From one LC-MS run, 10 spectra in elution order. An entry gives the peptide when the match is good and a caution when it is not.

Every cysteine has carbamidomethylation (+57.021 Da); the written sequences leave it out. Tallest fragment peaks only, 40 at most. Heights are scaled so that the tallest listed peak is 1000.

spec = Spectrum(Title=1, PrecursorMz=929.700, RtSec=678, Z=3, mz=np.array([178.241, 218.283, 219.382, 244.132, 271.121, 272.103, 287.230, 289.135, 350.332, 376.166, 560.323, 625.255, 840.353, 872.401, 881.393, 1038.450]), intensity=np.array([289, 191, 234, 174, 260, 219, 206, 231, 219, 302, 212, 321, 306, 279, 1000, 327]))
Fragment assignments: y6 625.255 | y8 +SQ 840.353 | y10 +PT 1038.450 | b2 +CK 289.135 | b3 +S 376.166 | b2-H2O 271.121 | b2-NH3 272.103
Peptide candidates:
#1 CKSPT[Phospho]SDHVN[Deamidated]GHCTSPTSQSCSSGK, very low
#2 CKSPTSDHVNGHCTS[Phospho]PTSQSCSSGK selected as M+1, very low

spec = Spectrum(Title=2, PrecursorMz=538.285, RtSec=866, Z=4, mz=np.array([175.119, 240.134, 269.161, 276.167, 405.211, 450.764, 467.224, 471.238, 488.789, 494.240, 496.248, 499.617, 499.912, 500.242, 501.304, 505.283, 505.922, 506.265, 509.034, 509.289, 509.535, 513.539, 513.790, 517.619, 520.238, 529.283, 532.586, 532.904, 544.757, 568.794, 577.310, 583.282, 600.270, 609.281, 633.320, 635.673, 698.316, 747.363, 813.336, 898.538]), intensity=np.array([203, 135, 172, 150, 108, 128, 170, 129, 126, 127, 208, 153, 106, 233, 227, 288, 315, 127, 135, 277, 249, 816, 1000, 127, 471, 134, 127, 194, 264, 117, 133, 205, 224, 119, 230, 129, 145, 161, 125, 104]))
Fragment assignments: y5 501.304 | y9 898.538 | b4 471.238 | b10-H3PO4++ 577.310 | p-H3PO4++++ 513.539 | p-H3PO4++++ isotope 513.790
Peptide candidates:
#1 QRADSRES[Phospho]LKPATKPVASK selected as M+1, very low
#2 QRADS[Phospho]RESLKPATKPVASK selected as M+1, very low
The site of the modification is ambiguous.

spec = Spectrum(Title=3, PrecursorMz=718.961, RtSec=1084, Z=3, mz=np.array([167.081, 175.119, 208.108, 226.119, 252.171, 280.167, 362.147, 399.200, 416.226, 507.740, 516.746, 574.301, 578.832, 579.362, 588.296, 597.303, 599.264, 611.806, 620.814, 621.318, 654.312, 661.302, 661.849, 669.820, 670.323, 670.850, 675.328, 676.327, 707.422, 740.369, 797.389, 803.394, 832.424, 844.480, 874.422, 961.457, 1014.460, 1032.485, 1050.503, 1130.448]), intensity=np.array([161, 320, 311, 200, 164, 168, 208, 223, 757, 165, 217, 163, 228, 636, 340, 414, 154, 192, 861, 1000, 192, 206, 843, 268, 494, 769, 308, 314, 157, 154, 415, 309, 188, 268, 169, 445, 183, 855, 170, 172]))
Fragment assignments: y1 +R 175.119 | y6 588.296 | y7 +S 675.328 | y8 +Q 803.394 | y9 +A 874.422 | y10 +S 961.457 | y7 isotope 676.327
Peptide candidates:
#1 RYSGDS[Phospho]DSSASSAQSGPMGAR selected as M+1, very low
#2 RYSGDSDS[Phospho]SASSAQSGPMGAR selected as M+1, very low
#3 RY[Phospho]SGDSDSSASSAQSGPMGAR selected as M+1, very low
#4 RYS[Phospho]GDSDSSASSAQSGPMGAR selected as M+1, very low
The site of the modification is ambiguous.

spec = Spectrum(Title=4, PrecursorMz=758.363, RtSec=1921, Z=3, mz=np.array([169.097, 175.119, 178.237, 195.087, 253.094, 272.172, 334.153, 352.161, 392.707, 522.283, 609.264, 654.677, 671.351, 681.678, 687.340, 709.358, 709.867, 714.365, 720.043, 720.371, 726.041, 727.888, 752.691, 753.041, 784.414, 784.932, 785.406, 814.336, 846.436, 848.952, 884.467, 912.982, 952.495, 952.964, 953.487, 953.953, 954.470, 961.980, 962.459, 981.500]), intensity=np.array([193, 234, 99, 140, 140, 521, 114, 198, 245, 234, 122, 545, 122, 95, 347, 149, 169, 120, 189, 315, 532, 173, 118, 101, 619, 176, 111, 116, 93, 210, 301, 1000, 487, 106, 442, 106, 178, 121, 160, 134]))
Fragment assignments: y1 +R 175.119 | y7++ 392.707 | y9 +PA 952.495 | b2 +AP 169.097
Peptide candidates:
#1 APTPGGGHPDS[Phospho]PGLPAPAGQQQR, low
#2 APT[Phospho]PGGGHPDSPGLPAPAGQQQR, very low
The site of the modification is ambiguous.

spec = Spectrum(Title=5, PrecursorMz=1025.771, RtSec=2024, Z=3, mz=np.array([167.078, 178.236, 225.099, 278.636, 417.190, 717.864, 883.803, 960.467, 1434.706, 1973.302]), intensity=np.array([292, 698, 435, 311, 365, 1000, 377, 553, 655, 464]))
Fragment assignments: y12 1434.706 | y12++ 717.864 | b2 +SH 225.099
Peptide candidates:
#1 SHS[Phospho]PTHT[Phospho]PT[Phospho]PETKPPTEDELHQQIK, very low
#2 SHS[Phospho]PT[Phospho]HT[Phospho]PTPETKPPTEDELHQQIK, very low
#3 SHS[Phospho]PT[Phospho]HTPT[Phospho]PETKPPTEDELHQQIK, very low
#4 SHS[Phospho]PTHT[Phospho]PTPET[Phospho]KPPTEDELHQQIK, very low
The site of the modification is ambiguous.

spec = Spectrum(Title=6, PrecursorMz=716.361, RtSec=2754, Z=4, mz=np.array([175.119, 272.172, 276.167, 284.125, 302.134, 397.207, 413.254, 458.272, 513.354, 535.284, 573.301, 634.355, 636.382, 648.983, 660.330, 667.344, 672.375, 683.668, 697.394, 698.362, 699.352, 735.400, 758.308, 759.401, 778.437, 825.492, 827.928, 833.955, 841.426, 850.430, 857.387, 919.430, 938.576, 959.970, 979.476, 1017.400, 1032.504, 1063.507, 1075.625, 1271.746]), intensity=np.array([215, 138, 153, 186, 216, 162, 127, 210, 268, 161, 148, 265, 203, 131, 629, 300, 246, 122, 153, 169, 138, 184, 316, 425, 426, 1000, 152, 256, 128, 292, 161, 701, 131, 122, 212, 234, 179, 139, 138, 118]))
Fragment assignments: y4 513.354 | y7 +PSQ 825.492 | y7++ 413.254 | y8 +I 938.576 | y9 +H 1075.625 | y11 +PV 1271.746 | y11++ 636.382 | b5 535.284 | b6 +V 634.355 | b7 +T 735.400 | b8 +D 850.430 | b9 +E 979.476 | y14-H3PO4++ 778.437 | b10-NH3 1063.507
Peptide candidates:
#1 KSVYGVTDETQSQS[Phospho]PVHIPSQPIRK selected as M+1, medium
#2 KSVYGVTDETQS[Phospho]QSPVHIPSQPIRK selected as M+1, very low
The site of the modification is ambiguous.
Protein match: Regulator of G-protein signaling 6 (Rgs6, Q9Z2H2)

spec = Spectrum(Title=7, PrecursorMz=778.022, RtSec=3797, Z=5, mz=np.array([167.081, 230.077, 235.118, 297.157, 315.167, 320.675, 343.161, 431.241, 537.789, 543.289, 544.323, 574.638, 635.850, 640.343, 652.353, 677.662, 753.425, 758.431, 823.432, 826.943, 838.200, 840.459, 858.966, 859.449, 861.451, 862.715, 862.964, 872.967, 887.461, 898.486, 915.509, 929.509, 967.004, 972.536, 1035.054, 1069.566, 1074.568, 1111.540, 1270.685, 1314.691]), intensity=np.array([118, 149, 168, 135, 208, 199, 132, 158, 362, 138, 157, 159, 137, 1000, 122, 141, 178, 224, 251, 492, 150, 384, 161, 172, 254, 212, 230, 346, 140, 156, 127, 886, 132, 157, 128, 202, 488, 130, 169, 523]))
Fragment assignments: none made
Peptide candidates: unassigned

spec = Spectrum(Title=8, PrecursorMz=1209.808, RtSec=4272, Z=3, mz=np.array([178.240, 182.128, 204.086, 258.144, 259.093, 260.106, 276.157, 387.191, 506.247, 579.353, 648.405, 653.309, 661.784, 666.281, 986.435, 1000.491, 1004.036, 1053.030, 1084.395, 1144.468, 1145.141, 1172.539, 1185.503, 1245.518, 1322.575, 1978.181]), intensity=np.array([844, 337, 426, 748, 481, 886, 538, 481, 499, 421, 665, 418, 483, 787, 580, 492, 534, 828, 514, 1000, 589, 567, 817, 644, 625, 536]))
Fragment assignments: y2 +EK 276.157 | y4 +TE 506.247 | y5 +C 666.281 | y9 1185.503 | y10 +H 1322.575 | y10++ 661.784 | b2 +MQ 260.106 | b9 1084.395 | y2-H2O 258.144 | y3-H2O 387.191 | b9-H3PO4 986.435 | int. EE 259.093
Peptide candidates:
#1 MQS[Phospho]IARDSDEGS[Phospho]EEEFFDAHENLYCTEEK selected as M+1, low
#2 MQSIARDS[Phospho]DEGS[Phospho]EEEFFDAHENLYCTEEK selected as M+1, very low
The site of the modification is ambiguous.
Protein match: Membrane-associated phosphatidylinositol transfer protein 2 (Pitpnm2, Q6ZPQ6)

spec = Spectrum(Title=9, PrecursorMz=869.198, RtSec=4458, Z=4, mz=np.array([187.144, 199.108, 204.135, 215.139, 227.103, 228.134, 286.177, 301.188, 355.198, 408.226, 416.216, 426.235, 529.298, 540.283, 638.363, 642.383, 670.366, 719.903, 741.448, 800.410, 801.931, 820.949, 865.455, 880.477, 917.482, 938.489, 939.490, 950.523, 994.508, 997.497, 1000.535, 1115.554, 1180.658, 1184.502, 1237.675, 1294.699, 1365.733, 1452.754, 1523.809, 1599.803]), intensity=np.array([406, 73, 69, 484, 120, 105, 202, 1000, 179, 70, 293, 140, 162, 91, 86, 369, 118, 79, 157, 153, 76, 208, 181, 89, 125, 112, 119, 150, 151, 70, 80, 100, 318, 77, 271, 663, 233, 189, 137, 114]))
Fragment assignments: y5+++ 215.139 | b5 426.235 | b10 938.489 | b5-H2O 408.226 | b10 isotope 939.490
Peptide candidates:
#1 SGPALAPALCSAGEGSIGARQEEGSGLAFSRAIQR selected as M+2, very low

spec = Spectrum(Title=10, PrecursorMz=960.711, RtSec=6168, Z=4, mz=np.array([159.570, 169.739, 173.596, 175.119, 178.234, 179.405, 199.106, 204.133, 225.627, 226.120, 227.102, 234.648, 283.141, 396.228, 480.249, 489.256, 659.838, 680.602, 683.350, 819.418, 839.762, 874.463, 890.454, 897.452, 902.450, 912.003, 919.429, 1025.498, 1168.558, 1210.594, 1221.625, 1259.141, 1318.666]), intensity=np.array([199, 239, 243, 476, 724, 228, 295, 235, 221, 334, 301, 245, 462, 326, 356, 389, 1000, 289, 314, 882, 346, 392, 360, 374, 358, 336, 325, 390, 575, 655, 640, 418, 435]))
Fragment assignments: y2 +GK 204.133 | y4 +FE 480.249 | y7 +PEL 819.418 | y8 +A 890.454 | y11 +PYA 1221.625 | y12 +P 1318.666 | y12++ 659.838 | b21-H3PO4++ 1168.558 | int. PGQ 283.141
Peptide candidates:
#1 IADFGFSNLFT[Phospho]PGQLLKTWCGSPPYAAPELFEGK selected as M+1, very low
#2 IADFGFS[Phospho]NLFTPGQLLKTWCGSPPYAAPELFEGK selected as M+1, very low
#3 IADFGFS[Phospho]N[Deamidated]LFTPGQLLKTWCGSPPYAAPELFEGK, very low
#4 IADFGFSNLFTPGQLLKTWCGS[Phospho]PPYAAPELFEGK selected as M+1, very low

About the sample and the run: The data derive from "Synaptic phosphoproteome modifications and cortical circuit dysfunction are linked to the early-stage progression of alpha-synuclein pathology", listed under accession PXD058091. The sample was taken from Mus musculus. Conditions of this sample: strain: C57; material: sensorimotor cortex homogenate; treatment: monomeric alpha-synuclein (control); time: 3 months post-injection; extract: phosphopeptide enrichment (PolyMAC). Digestion of the proteins employed trypsin. MS2 spectra: HCD, acquired on Orbitrap Fusion Lumos.